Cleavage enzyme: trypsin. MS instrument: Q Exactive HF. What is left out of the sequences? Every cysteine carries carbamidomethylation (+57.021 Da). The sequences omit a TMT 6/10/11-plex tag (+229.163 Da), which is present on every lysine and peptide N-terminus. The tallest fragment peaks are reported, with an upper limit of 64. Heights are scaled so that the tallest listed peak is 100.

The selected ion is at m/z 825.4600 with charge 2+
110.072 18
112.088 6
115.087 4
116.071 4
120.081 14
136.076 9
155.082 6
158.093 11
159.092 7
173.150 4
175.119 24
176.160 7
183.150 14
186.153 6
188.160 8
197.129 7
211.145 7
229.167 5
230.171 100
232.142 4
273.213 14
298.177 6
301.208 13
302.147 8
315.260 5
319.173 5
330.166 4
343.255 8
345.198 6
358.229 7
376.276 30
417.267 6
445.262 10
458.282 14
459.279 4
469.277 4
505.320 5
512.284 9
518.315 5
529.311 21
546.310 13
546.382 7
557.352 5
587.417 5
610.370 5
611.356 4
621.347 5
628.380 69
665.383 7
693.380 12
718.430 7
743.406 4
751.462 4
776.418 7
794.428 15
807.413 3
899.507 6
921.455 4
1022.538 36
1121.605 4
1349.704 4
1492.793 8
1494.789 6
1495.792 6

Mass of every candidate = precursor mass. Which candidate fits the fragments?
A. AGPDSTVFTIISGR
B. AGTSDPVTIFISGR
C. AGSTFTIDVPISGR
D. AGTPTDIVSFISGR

AGSTFTIDVPISGR, listed as C. Matched fragment ions of the b and y series: 6 for A, 8 for B, 15 for C and 7 for D.

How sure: near certain, 99%
Annotation: y1 +R = 175.12, y2 +G = 232.14, y3 +S = 319.17, y5 +PI = 529.31, y6 +V = 628.38, y7 +D = 743.41, y13 = 1349.70, b1 +A = 301.21, b2 +G = 358.23, b3 +S = 445.26, b4 +T = 546.31, b5 +F = 693.38, b6 +T = 794.43, b8 +ID = 1022.54, b9 +V = 1121.61, y1-NH3 = 158.09, y3-NH3 = 302.15, y5-NH3 = 512.28, y6-H2O = 610.37, y6-NH3 = 611.36, b6-H2O = 776.42, a1 = 273.21, a3 = 417.27, a4 = 518.32, a5 = 665.38, int(PI-CO) = 183.15, int(VP) = 197.13, int(PI) = 211.15, int(PIS) = 298.18, int(TID) = 330.17, R-NH3 immonium = 112.09, F immonium = 120.08, cleaved tag = 230.17